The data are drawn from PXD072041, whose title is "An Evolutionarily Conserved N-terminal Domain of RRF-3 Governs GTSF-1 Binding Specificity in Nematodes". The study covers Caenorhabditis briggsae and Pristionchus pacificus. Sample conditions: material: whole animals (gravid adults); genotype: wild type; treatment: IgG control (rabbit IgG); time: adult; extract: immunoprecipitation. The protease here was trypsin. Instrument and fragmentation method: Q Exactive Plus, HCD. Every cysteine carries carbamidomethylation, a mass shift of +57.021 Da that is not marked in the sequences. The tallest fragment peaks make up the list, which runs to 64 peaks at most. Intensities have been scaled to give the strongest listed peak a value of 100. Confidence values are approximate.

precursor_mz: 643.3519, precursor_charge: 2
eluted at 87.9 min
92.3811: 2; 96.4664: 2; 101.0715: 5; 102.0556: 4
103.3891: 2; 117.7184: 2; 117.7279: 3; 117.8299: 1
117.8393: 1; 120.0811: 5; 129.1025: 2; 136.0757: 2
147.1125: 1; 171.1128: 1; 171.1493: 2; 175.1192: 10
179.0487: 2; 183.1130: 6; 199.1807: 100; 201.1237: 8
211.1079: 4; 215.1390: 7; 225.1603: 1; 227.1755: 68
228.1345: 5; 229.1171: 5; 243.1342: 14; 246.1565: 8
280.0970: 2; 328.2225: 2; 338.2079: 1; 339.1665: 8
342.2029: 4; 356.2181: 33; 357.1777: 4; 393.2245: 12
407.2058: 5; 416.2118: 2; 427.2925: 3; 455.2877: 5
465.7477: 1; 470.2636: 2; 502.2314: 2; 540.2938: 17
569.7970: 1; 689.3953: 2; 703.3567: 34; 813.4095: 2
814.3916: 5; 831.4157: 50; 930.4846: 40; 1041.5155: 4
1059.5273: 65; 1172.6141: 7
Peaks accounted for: 101.0715 [imm. Q], 102.0556 [imm. E], 120.0811 [imm. F], 136.0757 [imm. Y], 175.1192 [y1], 199.1807 [a2], 201.1237 [internal EV-CO], 211.1079 [internal EV-H2O], 215.1390 [internal LE-CO], 227.1755 [b2], 228.1345 [internal VQ], 229.1171 [internal EV], 243.1342 [internal LE], 246.1565 [y2], 328.2225 [a3], 338.2079 [b3-H2O], 339.1665 [internal EVQ-H2O], 342.2029 [internal LEV], 356.2181 [b3], 357.1777 [internal EVQ], 393.2245 [y3], 416.2118 [y6²⁺], 427.2925 [a4], 455.2877 [b4], 465.7477 [y7²⁺], 470.2636 [internal LEVQ], 540.2938 [y4], 703.3567 [y5], 814.3916 [y6-NH3], 831.4157 [y6], 930.4846 [y7], 1041.5155 [y8-H2O], 1059.5273 [y8], 1172.6141 [y9]
Peptide: LLEVQYFFAR (99%)
Elemental formula: C63H92N14O15; Intensity explained: 93%; Protein match: Golgi apparatus protein 1 (WBGene00092438, A0A8R1U4X7); Species: Pristionchus pacificus; Observed mass: 1284.689 Da; Order not fixed by the main ion series: none